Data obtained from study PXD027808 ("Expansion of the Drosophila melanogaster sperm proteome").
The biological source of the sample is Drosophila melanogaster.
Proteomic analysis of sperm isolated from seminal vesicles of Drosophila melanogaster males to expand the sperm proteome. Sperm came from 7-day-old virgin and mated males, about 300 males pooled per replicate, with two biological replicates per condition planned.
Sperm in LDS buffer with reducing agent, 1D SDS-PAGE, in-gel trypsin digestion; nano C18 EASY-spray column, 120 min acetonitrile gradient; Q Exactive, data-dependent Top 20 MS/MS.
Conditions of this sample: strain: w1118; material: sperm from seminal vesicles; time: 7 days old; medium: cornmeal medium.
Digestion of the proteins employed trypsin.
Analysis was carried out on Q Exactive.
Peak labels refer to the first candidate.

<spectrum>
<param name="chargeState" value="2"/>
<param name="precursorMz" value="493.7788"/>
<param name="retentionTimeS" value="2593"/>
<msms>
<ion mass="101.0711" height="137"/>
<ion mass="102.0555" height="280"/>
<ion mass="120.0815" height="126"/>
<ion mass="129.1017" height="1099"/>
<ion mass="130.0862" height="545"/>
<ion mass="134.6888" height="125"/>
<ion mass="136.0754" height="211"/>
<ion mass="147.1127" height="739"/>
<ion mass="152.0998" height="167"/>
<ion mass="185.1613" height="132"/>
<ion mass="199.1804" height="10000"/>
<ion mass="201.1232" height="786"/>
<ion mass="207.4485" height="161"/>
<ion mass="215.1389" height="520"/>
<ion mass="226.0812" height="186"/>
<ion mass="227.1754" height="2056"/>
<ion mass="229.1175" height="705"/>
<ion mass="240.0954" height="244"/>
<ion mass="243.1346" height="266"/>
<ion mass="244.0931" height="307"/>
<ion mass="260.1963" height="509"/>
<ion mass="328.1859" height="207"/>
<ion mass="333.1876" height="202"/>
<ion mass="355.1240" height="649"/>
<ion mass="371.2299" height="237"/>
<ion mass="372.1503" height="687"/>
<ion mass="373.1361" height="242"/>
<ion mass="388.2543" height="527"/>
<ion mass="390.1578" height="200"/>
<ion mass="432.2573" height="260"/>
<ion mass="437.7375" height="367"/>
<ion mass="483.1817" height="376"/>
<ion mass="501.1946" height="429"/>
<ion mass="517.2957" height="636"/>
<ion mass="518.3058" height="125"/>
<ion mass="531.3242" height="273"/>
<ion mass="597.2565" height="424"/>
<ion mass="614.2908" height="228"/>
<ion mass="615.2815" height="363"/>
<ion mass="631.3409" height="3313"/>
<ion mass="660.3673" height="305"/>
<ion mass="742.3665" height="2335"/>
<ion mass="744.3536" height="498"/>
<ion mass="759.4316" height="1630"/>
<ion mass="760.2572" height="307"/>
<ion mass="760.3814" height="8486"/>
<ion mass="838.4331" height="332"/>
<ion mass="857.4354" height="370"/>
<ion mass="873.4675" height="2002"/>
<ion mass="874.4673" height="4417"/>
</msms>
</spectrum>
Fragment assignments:
m/z 199.1804: a2
m/z 760.3814: y6
m/z 631.3409: y5
m/z 742.3665: y6-H2O
m/z 227.1754: b2
m/z 873.4675: y7
m/z 129.1017: y1-H2O
m/z 147.1127: y1
m/z 372.1503: int. NEQ
m/z 355.1240: int. ENE-H2O
m/z 517.2957: y4
m/z 130.0862: y1-NH3
m/z 388.2543: y3
m/z 215.1389: int. LE-CO
m/z 260.1963: y2
m/z 501.1946: int. ENEQ
m/z 244.0931: int. EN
m/z 102.0555: imm. E
m/z 243.1346: int. LE
m/z 373.1361: int. ENE
m/z 371.2299: y3-NH3
m/z 226.0812: int. EN-H2O
m/z 101.0711: imm. Q
Best match: LLENEQLK
Posterior probability: 99%
Other candidates: -
Modifications: none
Calculated mass: 985.5444 Da
Precursor error: -1.4 ppm
Explained intensity: 73%
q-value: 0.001
Measured neutral mass: 985.543 Da